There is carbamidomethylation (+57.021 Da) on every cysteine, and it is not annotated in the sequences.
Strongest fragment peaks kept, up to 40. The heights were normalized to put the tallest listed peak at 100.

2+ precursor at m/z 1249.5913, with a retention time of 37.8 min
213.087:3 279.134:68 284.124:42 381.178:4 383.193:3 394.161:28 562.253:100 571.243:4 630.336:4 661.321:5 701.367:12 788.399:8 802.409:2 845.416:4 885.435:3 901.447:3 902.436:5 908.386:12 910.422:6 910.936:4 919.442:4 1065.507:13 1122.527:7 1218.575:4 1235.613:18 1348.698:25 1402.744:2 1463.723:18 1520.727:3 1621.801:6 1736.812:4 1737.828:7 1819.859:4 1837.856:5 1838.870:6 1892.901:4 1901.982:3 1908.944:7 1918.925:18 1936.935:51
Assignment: KAIMDAASGGYGLIDGTDTVPADPY
Certainty: 99%
Modified residues: none; Chemical formula: C109H168N26O39S; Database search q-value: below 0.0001; Neutral mass: 2497.168 Da; Peptide ends: one end was not made by the enzyme
What each peak is:
213.087 3 int(DP)
279.134 68 y(2)
284.124 42 int(PAD)
381.178 4 int(PADP)
383.193 3 int(VPAD)
394.161 28 y(3)
562.253 100 y(5)
571.243 4 unknown
630.336 4 b(6)
661.321 5 y(6)
701.367 12 b(7)
788.399 8 b(8)
802.409 2 unknown
845.416 4 b(9)
885.435 3 unknown
901.447 3 unknown
902.436 5 b(10)
908.386 12 unknown
910.422 6 b(19)-H2O^2
910.936 4 b(19)-NH3^2
919.442 4 b(19)^2
1065.507 13 b(11)
1122.527 7 b(12)
1218.575 4 b(13)-NH3
1235.613 18 b(13)
1348.698 25 b(14)
1402.744 2 unknown
1463.723 18 b(15)
1520.727 3 b(16)
1621.801 6 b(17)
1736.812 4 b(18)
1737.828 7 b(18)+i
1819.859 4 b(19)-H2O
1837.856 5 b(19)
1838.870 6 b(19)+i
1892.901 4 unknown
1901.982 3 unknown
1908.944 7 a(20)
1918.925 18 b(20)-H2O
1936.935 51 b(20)

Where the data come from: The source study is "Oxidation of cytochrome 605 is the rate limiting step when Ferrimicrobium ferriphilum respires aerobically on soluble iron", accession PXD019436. Organism: Ferrimicrobium acidiphilum DSM 19497. Recorded for this sample: strain: DSM 19497; material: cells. Peptides were produced with trypsin as the protease. Instrument used: Orbitrap Fusion. Fragmentation used: HCD.